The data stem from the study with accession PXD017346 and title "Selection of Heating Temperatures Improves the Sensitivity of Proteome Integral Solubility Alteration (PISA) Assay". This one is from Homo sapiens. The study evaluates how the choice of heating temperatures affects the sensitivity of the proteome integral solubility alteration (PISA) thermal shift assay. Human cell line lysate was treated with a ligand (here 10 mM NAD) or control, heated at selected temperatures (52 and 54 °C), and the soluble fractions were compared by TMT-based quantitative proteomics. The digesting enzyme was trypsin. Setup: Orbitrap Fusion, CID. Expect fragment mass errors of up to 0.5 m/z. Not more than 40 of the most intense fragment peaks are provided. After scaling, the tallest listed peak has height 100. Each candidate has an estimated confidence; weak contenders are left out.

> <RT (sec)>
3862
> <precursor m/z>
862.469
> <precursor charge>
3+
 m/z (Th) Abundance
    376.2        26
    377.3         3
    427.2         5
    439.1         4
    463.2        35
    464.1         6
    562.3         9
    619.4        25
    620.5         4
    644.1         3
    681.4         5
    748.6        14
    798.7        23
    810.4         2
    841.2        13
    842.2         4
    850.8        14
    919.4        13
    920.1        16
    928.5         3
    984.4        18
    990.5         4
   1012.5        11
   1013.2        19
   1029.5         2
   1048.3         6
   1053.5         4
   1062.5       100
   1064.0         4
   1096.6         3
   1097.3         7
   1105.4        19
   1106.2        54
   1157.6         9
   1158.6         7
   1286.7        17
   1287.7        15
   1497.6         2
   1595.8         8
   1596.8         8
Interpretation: [TMT6plex]-FFQEFTQEPLVEIEGVSK[TMT6plex]
Confidence: 0.99
Modifications: a TMT 6/10/11-plex tag on the N-terminus and a TMT 6/10/11-plex tag on K18 | Molecular formula: C115[13C]8H187N23[15N]2O35 | Calculated monoisotopic mass: 2584.3831 Da | Intensity explained: 69% | Source protein: Zinc finger protein 131 (ZNF131, P52739) | Protein positions: 62-79 | Organism: Homo sapiens | Residues whose order the peaks leave open: F1-F5, P9-V11, E12-I13
Peak identities:
* 376.2 = y1
* 463.2 = y2
* 464.1 = y2 iso1
* 562.3 = y3
* 619.4 = y4
* 620.5 = y4 iso1
* 748.6 = y5 or b10++
* 798.7 = b11++
* 919.4 = b13++
* 928.5 = b5
* 984.4 = b14++
* 990.5 = y7
* 1012.5 = b15++ or b6-NH3
* 1029.5 = b6
* 1062.5 = b16++
* 1105.4 = y17++ or b17++
* 1157.6 = b7
* 1158.6 = b7 iso1
* 1286.7 = b8
* 1287.7 = b8 iso1
* 1595.8 = b11
* 1596.8 = b11 iso1